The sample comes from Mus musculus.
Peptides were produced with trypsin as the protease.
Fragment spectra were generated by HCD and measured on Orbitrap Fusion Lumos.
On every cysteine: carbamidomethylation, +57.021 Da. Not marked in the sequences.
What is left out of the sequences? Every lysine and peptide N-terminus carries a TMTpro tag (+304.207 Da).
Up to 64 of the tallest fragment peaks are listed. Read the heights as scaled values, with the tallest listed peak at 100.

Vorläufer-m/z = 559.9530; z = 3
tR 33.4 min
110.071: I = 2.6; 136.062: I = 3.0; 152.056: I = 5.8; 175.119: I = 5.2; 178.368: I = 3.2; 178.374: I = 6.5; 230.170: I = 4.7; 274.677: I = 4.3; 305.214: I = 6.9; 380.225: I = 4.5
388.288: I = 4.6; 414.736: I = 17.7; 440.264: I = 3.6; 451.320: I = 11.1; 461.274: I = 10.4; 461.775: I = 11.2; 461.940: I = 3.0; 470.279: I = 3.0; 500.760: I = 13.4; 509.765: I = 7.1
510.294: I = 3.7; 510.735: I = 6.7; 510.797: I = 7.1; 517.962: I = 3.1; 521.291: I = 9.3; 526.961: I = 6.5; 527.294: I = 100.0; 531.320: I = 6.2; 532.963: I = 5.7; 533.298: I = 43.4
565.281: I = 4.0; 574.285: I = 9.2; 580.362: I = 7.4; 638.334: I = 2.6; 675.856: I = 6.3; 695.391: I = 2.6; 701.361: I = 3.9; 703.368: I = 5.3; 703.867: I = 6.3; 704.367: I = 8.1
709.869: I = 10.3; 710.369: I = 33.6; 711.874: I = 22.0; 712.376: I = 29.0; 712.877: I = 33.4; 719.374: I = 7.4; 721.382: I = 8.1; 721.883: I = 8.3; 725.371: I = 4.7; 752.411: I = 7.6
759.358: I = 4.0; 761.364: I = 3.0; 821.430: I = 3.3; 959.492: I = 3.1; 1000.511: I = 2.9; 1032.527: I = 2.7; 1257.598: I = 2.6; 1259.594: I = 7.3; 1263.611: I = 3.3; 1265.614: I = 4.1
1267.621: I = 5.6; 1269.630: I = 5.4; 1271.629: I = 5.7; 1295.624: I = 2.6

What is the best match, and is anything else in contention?
SRPNS(ph)GDEK (confident, 99%)

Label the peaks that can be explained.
[(274.68, "b_2++"), (305.21, "intact tag"), (380.23, "b_4++"), (414.74, "b_5-H3PO4++"), (451.32, "y_1"), (500.76, "b_7-H3PO4++"), (527.29, "precursor-H3PO4+++"), (531.32, "b_2-NH3"), (565.28, "b_8-H3PO4++"), (580.36, "y_2"), (695.39, "y_3"), (752.41, "y_4"), (821.43, "y_5-H3PO4"), (1000.51, "b_7-H3PO4"), (1032.53, "y_7-H3PO4")]